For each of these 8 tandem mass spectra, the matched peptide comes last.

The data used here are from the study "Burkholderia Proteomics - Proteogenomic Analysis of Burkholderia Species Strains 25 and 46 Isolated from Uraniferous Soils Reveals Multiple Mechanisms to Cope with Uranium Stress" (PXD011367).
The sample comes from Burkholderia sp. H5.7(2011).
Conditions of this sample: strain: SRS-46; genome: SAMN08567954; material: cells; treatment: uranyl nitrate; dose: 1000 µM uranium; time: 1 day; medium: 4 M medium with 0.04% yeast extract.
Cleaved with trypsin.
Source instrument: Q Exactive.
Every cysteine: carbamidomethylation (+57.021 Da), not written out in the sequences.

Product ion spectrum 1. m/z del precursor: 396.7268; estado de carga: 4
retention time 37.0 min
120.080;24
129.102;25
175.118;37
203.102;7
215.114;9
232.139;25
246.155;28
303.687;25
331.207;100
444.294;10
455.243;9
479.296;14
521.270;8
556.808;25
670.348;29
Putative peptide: DDLRGLKENVIVGR [high, 90%]
Theoretical neutral mass: 1582.8791 Da
Peak identities: 175.118 [y1+] | 215.114 [y2-NH3+] | 232.139 [y2+] | 331.207 [y3+] | 444.294 [y4+] | 455.243 [b8-H2O++] | 521.270 [b9++] | 670.348 [b6+]

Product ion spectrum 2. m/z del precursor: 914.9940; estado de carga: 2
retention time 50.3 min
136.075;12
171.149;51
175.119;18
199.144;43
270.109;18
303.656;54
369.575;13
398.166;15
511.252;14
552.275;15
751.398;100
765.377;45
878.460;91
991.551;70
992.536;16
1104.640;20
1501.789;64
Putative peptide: VVEPGDQLILNVTFER [very high, 99%]
Theoretical neutral mass: 1827.9731 Da
Peak identities: 171.149 [a2+] | 175.119 [y1+] | 199.144 [b2+] | 270.109 [internal-PGD] | 398.166 [internal-PGDQ] | 511.252 [internal-PGDQL] | 552.275 [y4+] | 751.398 [y13++] | 765.377 [y6+] | 878.460 [y7+] | 991.551 [y8+] | 1104.640 [y9+] | 1501.789 [y13+]

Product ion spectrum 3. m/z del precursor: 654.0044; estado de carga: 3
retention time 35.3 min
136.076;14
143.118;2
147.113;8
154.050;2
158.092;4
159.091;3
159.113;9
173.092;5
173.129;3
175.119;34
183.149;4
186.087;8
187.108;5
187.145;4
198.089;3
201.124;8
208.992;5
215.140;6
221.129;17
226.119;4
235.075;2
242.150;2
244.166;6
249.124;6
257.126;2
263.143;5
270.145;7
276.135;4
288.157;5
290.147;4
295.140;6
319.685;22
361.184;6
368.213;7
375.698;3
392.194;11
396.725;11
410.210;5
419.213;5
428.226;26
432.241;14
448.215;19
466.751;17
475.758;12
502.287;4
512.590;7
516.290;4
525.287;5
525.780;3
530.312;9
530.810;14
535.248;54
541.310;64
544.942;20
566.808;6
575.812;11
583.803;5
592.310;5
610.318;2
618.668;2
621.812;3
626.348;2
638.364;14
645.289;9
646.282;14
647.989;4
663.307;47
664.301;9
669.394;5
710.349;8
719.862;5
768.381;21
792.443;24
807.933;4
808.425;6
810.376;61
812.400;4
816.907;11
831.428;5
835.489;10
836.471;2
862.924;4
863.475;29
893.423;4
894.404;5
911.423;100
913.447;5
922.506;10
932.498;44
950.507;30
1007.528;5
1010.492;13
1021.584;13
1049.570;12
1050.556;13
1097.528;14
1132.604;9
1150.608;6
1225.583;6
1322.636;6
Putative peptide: GRVDLPPGASVTFQSSADR [very high, 99%]
Theoretical neutral mass: 1958.9810 Da
Peak identities: 158.092 [y1-NH3+] | 159.113 [internal-SV-CO] | 173.129 [internal-VT-CO] | 175.119 [y1+] | 187.108 [internal-SV] | 201.124 [internal-VT] | 221.129 [internal-TF-CO] | 226.119 [internal-PGA] | 249.124 [internal-TF] | 270.145 [internal-SVT-H2O] | 276.135 [internal-FQ] | 288.157 [internal-SVT] | 290.147 [y2+] | 319.685 [b6++] | 361.184 [y3+] | 368.213 [b7++] | 396.725 [b8++] | 428.226 [b4+] | 432.241 [b9++] | 448.215 [y4+] | 466.751 [b10-H2O++] | 475.758 [b10++] | 516.290 [b11-H2O++] | 525.287 [b11++] | 535.248 [y5+] | 541.310 [b5+] | 566.808 [b12-H2O++] | 575.812 [b12++] | 638.364 [b6+] | 646.282 [y6-NH3+] | 663.307 [y6+] | 710.349 [y14++] | 792.443 [b8+] | 810.376 [y7+] | 863.475 [b9+] | 894.404 [y8-NH3+] | 911.423 [y8+] | 922.506 [a10+] | 932.498 [b10-H2O+] | 950.507 [b10+] | 1010.492 [y9+] | 1021.584 [a11+] | 1049.570 [b11+] | 1097.528 [y10+] | 1132.604 [b12-H2O+] | 1225.583 [y12+] | 1322.636 [y13+]

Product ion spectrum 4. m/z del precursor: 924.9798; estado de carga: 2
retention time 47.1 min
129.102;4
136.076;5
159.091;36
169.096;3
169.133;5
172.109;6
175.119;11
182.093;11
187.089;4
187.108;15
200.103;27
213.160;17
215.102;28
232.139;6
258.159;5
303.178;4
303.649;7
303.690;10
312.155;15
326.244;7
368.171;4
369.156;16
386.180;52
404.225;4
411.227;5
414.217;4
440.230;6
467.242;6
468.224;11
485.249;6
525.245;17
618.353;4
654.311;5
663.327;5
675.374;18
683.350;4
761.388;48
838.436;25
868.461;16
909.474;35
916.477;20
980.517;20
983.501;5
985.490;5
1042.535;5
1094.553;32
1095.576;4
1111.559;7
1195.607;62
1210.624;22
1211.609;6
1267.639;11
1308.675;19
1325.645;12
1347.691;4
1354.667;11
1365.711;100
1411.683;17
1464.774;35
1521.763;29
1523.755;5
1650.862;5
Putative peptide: DVIPVDINDGKFVFDR [very high, 99%]
Theoretical neutral mass: 1847.9418 Da
Peak identities: 175.119 [y1+] | 187.108 [a2+] | 215.102 [b2+] | 312.155 [internal-PVD] | 654.311 [internal-PVDIND] | 663.327 [y11++] | 683.350 [y5+] | 761.388 [y13++] | 868.461 [y7+] | 983.501 [y8+] | 1210.624 [y10+] | 1325.645 [y11+] | 1521.763 [y13+]

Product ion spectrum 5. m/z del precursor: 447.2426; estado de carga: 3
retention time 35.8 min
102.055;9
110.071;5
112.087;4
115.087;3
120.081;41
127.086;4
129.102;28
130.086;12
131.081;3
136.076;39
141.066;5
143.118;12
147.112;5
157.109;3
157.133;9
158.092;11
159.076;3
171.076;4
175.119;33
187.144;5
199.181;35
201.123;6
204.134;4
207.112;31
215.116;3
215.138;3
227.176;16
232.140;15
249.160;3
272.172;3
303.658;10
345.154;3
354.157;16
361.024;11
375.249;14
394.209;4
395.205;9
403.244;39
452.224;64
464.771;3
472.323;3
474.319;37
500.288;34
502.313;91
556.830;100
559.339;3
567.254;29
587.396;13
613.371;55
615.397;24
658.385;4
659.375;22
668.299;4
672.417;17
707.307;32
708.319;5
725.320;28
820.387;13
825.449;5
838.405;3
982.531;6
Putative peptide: RFVVLGTDGYGR [very high, 99%]
Theoretical neutral mass: 1338.7044 Da
Peak identities: 112.087 [R-NH3 immonium] | 120.081 [F immonium] | 131.081 [internal-GT-CO] | 136.076 [Y immonium] | 141.066 [internal-GT-H2O] | 157.109 [y1-H2O+] | 158.092 [y1-NH3+] | 159.076 [internal-GT] | 175.119 [y1+] | 215.116 [y2-NH3+] | 232.140 [y2+] | 354.157 [y7-H2O++] | 375.249 [a3+] | 395.205 [y3+] | 403.244 [b3+] | 452.224 [y4+] | 474.319 [a4+] | 502.313 [b4+] | 567.254 [y5+] | 615.397 [b5+] | 668.299 [y6+] | 672.417 [b6+] | 707.307 [y7-H2O+] | 725.320 [y7+] | 820.387 [y8-H2O+] | 838.405 [y8+]

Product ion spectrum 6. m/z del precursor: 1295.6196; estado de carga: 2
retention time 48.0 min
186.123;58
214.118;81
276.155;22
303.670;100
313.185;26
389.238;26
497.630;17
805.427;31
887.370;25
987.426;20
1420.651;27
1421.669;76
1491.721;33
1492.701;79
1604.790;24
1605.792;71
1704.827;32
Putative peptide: NVVDGDTGEVIASANDEVTESVLEK [high, 90%]
Theoretical neutral mass: 2589.2294 Da
Peak identities: 186.123 [a2+] | 214.118 [b2+] | 276.155 [y2+] | 313.185 [b3+] | 389.238 [y3+] | 805.427 [y7+] | 887.370 [b9+] | 1491.721 [y14+] | 1604.790 [y15+]

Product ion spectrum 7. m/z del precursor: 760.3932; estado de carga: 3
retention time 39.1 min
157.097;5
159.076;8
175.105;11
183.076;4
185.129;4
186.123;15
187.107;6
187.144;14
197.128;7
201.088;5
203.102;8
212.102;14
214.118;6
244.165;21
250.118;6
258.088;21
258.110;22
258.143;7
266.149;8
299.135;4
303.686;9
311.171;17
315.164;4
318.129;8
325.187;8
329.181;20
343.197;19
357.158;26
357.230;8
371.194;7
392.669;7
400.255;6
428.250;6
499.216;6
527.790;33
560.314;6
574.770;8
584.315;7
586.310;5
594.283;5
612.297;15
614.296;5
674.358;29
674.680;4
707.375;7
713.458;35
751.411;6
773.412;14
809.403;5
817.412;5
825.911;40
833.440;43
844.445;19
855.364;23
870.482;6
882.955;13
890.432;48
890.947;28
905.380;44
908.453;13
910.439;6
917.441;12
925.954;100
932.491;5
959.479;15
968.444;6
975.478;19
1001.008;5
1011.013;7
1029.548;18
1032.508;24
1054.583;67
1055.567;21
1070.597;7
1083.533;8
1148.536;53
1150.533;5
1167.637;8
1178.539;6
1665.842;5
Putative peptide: TGVPCVPGSEGALPEDPKEIVK [high, 90%]
Theoretical neutral mass: 2278.1515 Da
Peak identities: 159.076 [b2+] | 258.143 [b3+] | 357.230 [y6++] | 527.790 [y9++] | 614.296 [b6+] | 674.680 [y19+++] | 713.458 [y6+] | 833.440 [y16++] | 882.955 [y17++] | 1054.583 [y9+] | 1665.842 [y16+]

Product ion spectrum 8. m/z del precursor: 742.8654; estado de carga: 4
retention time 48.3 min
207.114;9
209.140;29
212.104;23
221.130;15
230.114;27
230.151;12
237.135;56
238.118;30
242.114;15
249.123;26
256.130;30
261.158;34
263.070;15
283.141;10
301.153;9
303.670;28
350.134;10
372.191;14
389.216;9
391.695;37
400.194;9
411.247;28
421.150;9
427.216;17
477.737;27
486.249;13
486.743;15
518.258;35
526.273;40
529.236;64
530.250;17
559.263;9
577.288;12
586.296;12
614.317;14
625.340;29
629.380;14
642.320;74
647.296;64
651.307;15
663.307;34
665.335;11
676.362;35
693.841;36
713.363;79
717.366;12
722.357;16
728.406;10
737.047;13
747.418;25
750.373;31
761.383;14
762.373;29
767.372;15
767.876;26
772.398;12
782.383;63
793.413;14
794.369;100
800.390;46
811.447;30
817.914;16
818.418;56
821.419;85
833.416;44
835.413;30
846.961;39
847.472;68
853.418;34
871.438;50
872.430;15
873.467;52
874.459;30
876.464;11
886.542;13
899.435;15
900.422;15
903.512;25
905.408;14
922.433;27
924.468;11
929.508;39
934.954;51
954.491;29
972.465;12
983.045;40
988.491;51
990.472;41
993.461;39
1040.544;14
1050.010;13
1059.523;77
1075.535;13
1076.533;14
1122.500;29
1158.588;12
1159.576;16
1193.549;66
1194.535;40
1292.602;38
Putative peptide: HLYEIASSTQAEFAKVAEAQFEEQNK [high, 90%]
Theoretical neutral mass: 2967.4250 Da
Peak identities: 261.158 [y2+] | 372.191 [y3-NH3+] | 389.216 [y3+] | 518.258 [y4+] | 647.296 [y5+] | 794.369 [y6+] | 905.408 [y7-NH3+] | 922.433 [y7+] | 988.491 [b18++] | 993.461 [y8+] | 1122.500 [y9+] | 1193.549 [y10+] | 1292.602 [y11+]